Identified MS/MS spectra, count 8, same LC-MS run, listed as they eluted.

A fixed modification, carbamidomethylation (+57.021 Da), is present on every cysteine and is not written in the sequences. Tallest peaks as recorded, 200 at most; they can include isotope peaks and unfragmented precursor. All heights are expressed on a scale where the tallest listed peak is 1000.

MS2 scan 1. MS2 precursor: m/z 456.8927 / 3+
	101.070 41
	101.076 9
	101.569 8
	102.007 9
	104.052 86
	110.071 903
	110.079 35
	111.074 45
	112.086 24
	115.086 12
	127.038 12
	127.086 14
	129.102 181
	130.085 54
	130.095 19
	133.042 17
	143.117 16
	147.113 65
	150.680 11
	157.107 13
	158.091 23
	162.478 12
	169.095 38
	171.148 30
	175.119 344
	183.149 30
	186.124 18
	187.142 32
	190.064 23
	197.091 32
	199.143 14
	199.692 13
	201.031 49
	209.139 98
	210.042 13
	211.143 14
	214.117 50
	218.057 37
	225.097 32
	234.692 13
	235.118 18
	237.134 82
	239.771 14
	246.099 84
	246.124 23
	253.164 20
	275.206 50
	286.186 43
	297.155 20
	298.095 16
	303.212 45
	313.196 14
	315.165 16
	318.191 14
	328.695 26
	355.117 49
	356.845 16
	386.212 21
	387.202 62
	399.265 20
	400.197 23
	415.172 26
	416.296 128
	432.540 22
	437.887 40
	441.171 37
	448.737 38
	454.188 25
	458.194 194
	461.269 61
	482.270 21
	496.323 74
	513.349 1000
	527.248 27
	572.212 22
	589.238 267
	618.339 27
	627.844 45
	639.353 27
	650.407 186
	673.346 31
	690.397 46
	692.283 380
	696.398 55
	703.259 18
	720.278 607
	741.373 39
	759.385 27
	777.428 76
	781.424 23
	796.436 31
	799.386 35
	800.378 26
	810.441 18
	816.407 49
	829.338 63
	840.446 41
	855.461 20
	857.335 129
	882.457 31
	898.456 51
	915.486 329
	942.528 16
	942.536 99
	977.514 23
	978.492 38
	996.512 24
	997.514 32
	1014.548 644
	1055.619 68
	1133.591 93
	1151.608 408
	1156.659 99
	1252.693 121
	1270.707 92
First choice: GCHVVCIRPDR - almost certain, 99%
Precursor error: +0.9 ppm
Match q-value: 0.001
Peak labels:
110.07 → imm H
111.07 → imm H isotope
112.09 → imm R-17
133.04 → imm C(cam)
157.11 → y(1)-18
158.09 → y(1)-17
175.12 → y(1)
190.06 → a(2)
218.06 → b(2)
328.70 → y(5)^2+
355.12 → b(3)
387.20 → y(3)
400.20 → y(6)-17^2+
437.89 → y(10)^3+
454.19 → b(4)
482.27 → int(IRPD)
639.35 → y(5)-17
799.39 → y(6)-17
816.41 → y(6)
898.46 → y(7)-17
915.49 → y(7)
997.51 → y(8)-17
1014.55 → y(8)
1133.59 → y(9)-18
1151.61 → y(9)

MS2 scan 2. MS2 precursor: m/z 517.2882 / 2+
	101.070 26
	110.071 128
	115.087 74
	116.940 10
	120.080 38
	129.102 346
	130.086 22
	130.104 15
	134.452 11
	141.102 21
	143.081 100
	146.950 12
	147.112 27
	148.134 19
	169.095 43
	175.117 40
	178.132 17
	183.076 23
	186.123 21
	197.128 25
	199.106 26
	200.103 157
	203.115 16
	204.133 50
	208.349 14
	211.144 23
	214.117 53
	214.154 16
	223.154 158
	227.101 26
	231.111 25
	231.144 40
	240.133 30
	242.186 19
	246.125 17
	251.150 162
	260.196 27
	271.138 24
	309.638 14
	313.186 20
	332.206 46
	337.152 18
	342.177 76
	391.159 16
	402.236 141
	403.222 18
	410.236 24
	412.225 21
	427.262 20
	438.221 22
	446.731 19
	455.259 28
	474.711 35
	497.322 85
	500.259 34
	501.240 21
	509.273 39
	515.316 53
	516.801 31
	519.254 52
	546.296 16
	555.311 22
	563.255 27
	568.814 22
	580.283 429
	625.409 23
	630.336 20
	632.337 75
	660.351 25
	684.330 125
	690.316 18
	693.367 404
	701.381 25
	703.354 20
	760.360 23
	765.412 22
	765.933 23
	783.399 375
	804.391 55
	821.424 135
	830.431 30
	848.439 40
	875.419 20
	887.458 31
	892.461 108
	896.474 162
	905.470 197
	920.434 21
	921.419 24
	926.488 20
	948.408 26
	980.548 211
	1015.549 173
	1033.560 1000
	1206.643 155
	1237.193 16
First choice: KGFADIPTGK - highly likely, 90%
Precursor error: +1.4 ppm
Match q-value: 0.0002
Peak labels:
120.08 → imm F
129.10 → y(1)-18
130.09 → y(1)-17
130.10 → y(1)-18 isotope
147.11 → y(1)
169.10 → b(2)-17
186.12 → b(2)
204.13 → y(2)
402.24 → y(4)
501.24 → b(5)-18
515.32 → y(5)
519.25 → b(5)
630.34 → y(6)
632.34 → b(6)
701.38 → y(7)
830.43 → b(8)
848.44 → y(8)
887.46 → b(9)
905.47 → y(9)
1033.56 → p
Probably co-isolated: LKPATDKDGKPLLPEPEEKPKPR [z=5] - y(1) 175.12, b(2) 242.19, y(5) 625.41, b(9) 926.49, y(8) 980.55, y(10) 1206.64

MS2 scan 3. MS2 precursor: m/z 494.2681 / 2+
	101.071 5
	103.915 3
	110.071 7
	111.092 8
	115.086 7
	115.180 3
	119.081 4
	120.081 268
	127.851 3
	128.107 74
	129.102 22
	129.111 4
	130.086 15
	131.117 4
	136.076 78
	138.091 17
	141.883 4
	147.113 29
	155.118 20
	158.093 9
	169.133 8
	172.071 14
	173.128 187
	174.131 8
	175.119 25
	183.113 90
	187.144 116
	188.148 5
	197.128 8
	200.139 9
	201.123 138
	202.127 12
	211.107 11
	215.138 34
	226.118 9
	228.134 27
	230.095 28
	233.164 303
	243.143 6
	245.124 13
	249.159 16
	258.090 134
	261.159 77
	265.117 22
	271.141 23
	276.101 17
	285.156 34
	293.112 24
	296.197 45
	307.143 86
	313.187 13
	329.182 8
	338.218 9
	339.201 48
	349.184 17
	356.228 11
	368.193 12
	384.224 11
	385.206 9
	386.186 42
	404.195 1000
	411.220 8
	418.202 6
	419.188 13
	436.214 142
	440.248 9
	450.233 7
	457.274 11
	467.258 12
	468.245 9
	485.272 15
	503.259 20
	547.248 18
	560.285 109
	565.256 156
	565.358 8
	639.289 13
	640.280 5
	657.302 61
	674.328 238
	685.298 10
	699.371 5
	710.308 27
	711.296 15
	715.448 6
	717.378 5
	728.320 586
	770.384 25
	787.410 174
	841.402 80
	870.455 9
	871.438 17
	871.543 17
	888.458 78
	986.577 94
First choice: VTLNGVPCK - almost certain, 99%
Precursor error: -0.3 ppm
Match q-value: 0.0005
Peak labels:
129.10 → y(1)-18
130.09 → y(1)-17
147.11 → y(1)
169.13 → int(VP-28)
172.07 → int(NG)
173.13 → a(2)
174.13 → a(2) isotope
183.11 → b(2)-18
187.14 → int(TL-28)
188.15 → int(TL-28) isotope
197.13 → int(VP)
200.14 → int(LN-28)
201.12 → b(2)
202.13 → b(2) isotope
215.14 → int(TL)
228.13 → int(LN)
230.10 → int(PC-28)
258.09 → int(PC)
271.14 → int(NGV)
285.16 → int(LNG)
296.20 → b(3)-18
307.14 → y(2)
329.18 → int(TLN)
368.19 → int(NGVP)
384.22 → int(LNGV)
386.19 → y(3)-18
404.20 → y(3)
411.22 → b(4)-17
457.27 → a(5)
467.26 → b(5)-18
468.25 → b(5)-17
485.27 → b(5)
503.26 → y(4)
560.29 → y(5)
657.30 → y(6)-17
674.33 → y(6)
770.38 → y(7)-17
787.41 → y(7)
870.46 → y(8)-18
871.44 → y(8)-17
888.46 → y(8)

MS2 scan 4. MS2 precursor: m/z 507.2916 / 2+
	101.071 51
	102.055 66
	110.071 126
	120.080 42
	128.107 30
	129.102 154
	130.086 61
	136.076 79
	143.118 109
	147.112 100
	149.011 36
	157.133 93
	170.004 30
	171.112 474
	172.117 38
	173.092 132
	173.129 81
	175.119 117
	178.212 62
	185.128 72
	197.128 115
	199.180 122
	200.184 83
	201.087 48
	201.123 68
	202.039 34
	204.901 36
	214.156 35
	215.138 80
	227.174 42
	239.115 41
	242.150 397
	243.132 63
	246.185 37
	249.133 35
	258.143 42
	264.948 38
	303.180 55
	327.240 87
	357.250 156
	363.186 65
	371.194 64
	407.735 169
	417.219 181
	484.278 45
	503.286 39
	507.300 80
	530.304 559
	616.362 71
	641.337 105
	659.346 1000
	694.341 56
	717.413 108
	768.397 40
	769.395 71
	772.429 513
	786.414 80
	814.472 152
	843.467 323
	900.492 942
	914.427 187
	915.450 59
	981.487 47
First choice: LGALELNQR - almost certain, 99%
Precursor error: +2.1 ppm
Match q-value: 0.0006
Peak labels:
101.07 → imm Q
102.06 → imm E
143.12 → a(2)
157.13 → int(AL-28)
171.11 → b(2)
172.12 → b(2) isotope
175.12 → y(1)
185.13 → int(AL)
214.16 → a(3)
215.14 → int(LE-28)
242.15 → b(3)
243.13 → int(LE)
303.18 → y(2)
371.19 → int(GALE)
417.22 → y(3)
484.28 → b(5)
530.30 → y(4)
641.34 → y(5)-18
659.35 → y(5)
772.43 → y(6)
843.47 → y(7)
900.49 → y(8)

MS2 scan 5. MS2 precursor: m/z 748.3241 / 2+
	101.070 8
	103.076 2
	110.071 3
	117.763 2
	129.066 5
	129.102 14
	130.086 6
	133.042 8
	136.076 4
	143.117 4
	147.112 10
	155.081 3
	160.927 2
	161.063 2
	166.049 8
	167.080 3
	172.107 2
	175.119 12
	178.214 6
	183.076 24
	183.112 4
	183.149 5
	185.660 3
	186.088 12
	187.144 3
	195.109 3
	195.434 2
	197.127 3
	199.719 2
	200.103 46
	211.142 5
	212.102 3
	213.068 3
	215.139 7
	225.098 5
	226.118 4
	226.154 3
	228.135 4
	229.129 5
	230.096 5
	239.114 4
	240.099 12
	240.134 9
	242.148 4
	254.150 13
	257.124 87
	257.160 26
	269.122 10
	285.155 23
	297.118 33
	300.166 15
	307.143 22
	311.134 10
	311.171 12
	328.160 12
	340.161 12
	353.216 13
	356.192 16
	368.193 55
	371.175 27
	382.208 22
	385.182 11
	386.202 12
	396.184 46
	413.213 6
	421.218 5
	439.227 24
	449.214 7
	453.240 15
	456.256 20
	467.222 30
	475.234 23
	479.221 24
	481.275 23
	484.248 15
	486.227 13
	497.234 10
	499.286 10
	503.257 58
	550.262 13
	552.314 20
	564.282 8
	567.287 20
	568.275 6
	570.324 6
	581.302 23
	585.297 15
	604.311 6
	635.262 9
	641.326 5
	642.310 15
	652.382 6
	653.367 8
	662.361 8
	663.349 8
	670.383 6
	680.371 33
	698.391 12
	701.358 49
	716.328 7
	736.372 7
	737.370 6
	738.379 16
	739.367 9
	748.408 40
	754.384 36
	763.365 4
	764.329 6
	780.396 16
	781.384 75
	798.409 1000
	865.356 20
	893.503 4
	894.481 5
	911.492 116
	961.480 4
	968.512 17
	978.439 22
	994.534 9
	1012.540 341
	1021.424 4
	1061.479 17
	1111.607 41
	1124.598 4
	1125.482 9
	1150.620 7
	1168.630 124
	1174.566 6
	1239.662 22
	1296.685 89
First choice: CPLM(+15.99)LTECPACK - highly likely, 90%
Precursor error: -0.2 ppm
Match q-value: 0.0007
Peak labels:
129.10 → y(1)-18
130.09 → y(1)-17
133.04 → a(1)
147.11 → y(1)
230.10 → a(2)
307.14 → y(2)
371.18 → b(3)
475.23 → y(4)
635.26 → y(5)
716.33 → p-64^2+
865.36 → y(7)
978.44 → y(8)
1021.42 → b(8)
1061.48 → y(9)-64
1125.48 → y(9)
1174.57 → y(10)-64

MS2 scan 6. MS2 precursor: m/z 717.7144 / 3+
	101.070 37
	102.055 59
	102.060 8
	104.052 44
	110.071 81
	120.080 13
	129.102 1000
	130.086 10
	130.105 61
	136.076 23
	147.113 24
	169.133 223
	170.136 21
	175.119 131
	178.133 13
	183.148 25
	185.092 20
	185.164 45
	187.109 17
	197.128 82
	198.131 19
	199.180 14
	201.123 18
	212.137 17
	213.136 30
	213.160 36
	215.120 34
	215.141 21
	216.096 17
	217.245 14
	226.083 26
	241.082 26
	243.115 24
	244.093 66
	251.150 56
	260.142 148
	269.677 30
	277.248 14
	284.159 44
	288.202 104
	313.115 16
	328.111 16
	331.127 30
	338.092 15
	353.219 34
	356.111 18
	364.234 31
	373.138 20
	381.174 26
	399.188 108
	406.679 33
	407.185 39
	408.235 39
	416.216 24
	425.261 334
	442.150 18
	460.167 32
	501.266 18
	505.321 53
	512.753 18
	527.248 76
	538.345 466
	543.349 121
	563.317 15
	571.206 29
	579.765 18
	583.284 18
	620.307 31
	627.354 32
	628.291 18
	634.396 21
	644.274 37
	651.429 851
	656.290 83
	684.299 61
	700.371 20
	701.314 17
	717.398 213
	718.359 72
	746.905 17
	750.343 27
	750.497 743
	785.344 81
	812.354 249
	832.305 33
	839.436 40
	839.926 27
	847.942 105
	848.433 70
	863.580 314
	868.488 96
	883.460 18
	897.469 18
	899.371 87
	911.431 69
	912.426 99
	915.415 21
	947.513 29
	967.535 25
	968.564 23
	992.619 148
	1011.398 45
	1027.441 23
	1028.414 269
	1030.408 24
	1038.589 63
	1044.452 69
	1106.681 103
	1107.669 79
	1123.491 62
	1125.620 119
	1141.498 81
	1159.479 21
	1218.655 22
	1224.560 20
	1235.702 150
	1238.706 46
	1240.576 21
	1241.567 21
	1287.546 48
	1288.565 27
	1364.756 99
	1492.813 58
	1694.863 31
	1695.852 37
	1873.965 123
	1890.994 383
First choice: MKPVSDQEENELVILHLR selected as M+1 - highly likely, 90%
Peak labels:
101.07 → imm Q
102.06 → imm E
104.05 → imm M
110.07 → imm H
169.13 → int(PV-28)
170.14 → int(PV-28) isotope
175.12 → y(1)
185.16 → int(LV-28)
187.11 → int(VS)
197.13 → int(PV)
198.13 → int(PV) isotope
213.14 → y(3)^2+
213.16 → int(LV)
216.10 → int(DQ-28)
243.12 → b(2)-17
244.09 → int(DQ)
251.15 → int(LH)
260.14 → b(2)
269.68 → y(4)^2+
284.16 → int(PVS)
288.20 → y(2)
313.12 → int(SDQ-18)
331.13 → int(SDQ)
364.23 → int(ILH)
373.14 → int(DQE)
399.19 → int(PVSD)
408.24 → y(3)-17
425.26 → y(3)
460.17 → int(SDQE)
527.25 → int(PVSDQ)
538.35 → y(4)
579.77 → b(10)^2+
634.40 → y(5)-17
644.27 → b(11)^2+
651.43 → y(5)
656.29 → int(PVSDQE)
746.91 → y(12)^2+
750.34 → b(13)^2+
750.50 → y(6)
839.44 → y(14)-17^2+
847.94 → y(14)^2+
863.58 → y(7)
897.47 → y(15)^2+
915.42 → b(8)
992.62 → y(8)
1027.44 → b(9)-17
1044.45 → b(9)
1106.68 → y(9)
1141.50 → b(10)-17
1235.70 → y(10)
1287.55 → b(11)
1364.76 → y(11)
1492.81 → y(12)
1694.86 → y(14)
1695.85 → y(14) isotope
1873.97 → y(16)-17
1890.99 → y(16)

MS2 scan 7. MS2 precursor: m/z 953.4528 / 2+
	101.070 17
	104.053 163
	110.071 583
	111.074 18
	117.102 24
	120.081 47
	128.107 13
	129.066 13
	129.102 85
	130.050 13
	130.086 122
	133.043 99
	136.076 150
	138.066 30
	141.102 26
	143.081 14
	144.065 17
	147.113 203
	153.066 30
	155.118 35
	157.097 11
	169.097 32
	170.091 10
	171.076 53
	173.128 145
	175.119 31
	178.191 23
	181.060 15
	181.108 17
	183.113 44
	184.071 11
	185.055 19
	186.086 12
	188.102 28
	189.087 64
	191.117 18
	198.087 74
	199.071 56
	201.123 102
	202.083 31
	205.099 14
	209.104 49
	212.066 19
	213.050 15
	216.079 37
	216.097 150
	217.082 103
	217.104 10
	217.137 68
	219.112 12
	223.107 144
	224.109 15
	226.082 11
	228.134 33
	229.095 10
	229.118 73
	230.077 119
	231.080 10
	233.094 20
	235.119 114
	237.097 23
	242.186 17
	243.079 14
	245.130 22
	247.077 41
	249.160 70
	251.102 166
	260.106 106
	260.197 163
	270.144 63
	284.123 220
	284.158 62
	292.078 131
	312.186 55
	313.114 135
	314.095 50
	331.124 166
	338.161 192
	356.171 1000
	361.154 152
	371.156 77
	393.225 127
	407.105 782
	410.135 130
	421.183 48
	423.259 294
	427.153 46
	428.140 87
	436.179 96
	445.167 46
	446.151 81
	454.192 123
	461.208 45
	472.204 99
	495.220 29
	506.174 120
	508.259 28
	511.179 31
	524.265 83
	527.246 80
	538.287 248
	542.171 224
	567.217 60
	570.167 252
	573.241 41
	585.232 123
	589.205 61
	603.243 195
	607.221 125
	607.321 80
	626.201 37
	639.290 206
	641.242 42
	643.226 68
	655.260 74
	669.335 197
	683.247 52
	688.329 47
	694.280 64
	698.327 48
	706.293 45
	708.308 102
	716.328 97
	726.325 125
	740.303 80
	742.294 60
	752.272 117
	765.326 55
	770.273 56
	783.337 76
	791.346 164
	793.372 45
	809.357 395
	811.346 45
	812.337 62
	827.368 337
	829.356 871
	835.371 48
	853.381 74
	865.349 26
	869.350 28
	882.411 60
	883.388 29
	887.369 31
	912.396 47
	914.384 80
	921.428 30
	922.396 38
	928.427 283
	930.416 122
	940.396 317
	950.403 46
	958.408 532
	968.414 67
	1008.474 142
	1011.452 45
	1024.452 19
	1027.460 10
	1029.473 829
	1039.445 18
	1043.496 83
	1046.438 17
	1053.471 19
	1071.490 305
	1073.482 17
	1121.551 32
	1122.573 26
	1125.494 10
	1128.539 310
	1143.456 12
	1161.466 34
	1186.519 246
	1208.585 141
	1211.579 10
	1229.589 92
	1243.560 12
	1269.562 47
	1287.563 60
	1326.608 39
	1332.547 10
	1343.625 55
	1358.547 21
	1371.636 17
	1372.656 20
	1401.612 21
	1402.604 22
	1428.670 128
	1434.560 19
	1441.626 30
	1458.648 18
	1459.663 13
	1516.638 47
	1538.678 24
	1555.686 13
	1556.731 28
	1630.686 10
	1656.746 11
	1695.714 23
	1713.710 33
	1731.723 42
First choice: SYVQGYSLSQADVDAFR - highly likely, 90%
Precursor error: +0.3 ppm
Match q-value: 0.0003
Peak labels:
101.07 → imm Q
120.08 → imm F
136.08 → imm Y
175.12 → y(1)
223.11 → a(2)
224.11 → a(2) isotope
233.09 → b(2)-18
251.10 → b(2)
393.23 → y(3)
461.21 → b(4)-17
508.26 → y(4)
607.32 → y(5)
793.37 → y(7)
921.43 → y(8)
1008.47 → y(9)
1121.55 → y(10)
1208.59 → y(11)
1371.64 → y(12)
1428.67 → y(13)
1556.73 → y(14)

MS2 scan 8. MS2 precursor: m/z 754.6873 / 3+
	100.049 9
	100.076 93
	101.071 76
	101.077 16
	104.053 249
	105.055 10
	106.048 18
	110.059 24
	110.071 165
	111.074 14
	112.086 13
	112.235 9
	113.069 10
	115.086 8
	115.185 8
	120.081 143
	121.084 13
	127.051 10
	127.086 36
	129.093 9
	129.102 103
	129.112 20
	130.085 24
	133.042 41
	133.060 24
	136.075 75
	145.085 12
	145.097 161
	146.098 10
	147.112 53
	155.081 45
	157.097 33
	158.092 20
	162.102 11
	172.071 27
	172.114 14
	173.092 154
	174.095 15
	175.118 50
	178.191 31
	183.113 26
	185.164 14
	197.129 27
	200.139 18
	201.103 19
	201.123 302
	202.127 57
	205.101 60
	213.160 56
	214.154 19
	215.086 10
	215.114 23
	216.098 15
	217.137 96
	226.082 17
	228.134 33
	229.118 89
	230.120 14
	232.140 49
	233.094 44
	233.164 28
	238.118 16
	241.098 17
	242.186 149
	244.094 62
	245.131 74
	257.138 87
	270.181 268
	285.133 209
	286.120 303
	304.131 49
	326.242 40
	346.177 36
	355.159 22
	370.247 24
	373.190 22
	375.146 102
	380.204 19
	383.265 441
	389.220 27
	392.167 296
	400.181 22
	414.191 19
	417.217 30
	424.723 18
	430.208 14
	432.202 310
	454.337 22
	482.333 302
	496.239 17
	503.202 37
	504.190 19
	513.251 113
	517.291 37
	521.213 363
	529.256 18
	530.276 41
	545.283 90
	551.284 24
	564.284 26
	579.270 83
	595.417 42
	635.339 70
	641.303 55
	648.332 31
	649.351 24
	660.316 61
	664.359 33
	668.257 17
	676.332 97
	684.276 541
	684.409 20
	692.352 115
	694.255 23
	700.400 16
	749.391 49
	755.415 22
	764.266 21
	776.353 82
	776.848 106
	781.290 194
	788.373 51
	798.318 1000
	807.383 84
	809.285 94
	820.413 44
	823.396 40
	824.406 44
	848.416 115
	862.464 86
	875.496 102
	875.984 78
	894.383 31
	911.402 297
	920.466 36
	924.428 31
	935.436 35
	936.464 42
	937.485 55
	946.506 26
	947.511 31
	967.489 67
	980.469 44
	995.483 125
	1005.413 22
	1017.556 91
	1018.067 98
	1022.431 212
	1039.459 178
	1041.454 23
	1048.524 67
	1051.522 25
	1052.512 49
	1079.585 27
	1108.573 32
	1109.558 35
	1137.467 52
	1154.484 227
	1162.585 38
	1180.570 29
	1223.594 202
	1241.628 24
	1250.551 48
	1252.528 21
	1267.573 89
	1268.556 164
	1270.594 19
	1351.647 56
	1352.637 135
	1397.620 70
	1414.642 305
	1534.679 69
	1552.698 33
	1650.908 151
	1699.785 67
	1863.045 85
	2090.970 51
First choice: ATMLFFHFLDQLNYECGR - almost certain, 99%
Precursor error: +0.1 ppm
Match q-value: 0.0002
Peak labels:
101.07 → imm Q
104.05 → imm M
105.06 → imm M isotope
110.07 → imm H
111.07 → imm H isotope
112.09 → imm R-17
120.08 → imm F
121.08 → imm F isotope
129.11 → imm R
133.04 → imm C(cam)
136.08 → imm Y
145.10 → a(2)
155.08 → b(2)-18
158.09 → y(1)-17
173.09 → b(2)
174.10 → b(2) isotope
175.12 → y(1)
200.14 → int(LN-28)
201.12 → int(LD-28)
202.13 → int(LD-28) isotope
205.10 → int(TM-28)
215.09 → int(TM-18)
215.11 → y(2)-17
216.10 → int(DQ-28)
217.14 → int(ML-28)
228.13 → int(LN)
229.12 → int(LD)
230.12 → int(LD) isotope
232.14 → y(2)
233.09 → int(TM)
244.09 → int(DQ)
245.13 → int(ML)
257.14 → int(FH-28)
285.13 → int(FH)
286.12 → b(3)-18
304.13 → b(3)
346.18 → int(TML)
375.15 → y(3)-17
389.22 → a(4)
392.17 → y(3)
417.22 → b(4)
432.20 → int(FFH)
503.20 → y(4)-18
504.19 → y(4)-17
521.21 → y(4)
545.28 → int(LFFH)
564.28 → b(5)
579.27 → int(FFHF)
676.33 → b(11)^2+
684.28 → y(5)
776.35 → y(12)^2+
776.85 → y(12)^2+ isotope
781.29 → y(6)-17
798.32 → y(6)
820.41 → a(7)
848.42 → b(7)
894.38 → y(7)-17
911.40 → y(7)
967.49 → a(8)
995.48 → b(8)
1022.43 → y(8)-17
1039.46 → y(8)
1108.57 → b(9)
1137.47 → y(9)-17
1154.48 → y(9)
1223.59 → b(10)
1250.55 → y(10)-17
1267.57 → y(10)
1351.65 → b(11)
1397.62 → y(11)-17
1414.64 → y(11)
1534.68 → y(12)-17

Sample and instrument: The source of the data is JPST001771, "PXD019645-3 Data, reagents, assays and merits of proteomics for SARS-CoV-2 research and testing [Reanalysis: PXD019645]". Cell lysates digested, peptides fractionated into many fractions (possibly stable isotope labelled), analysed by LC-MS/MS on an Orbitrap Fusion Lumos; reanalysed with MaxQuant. Experimental condition: material: cells. The peptides result from digestion with trypsin. Which instrument? Orbitrap Fusion Lumos.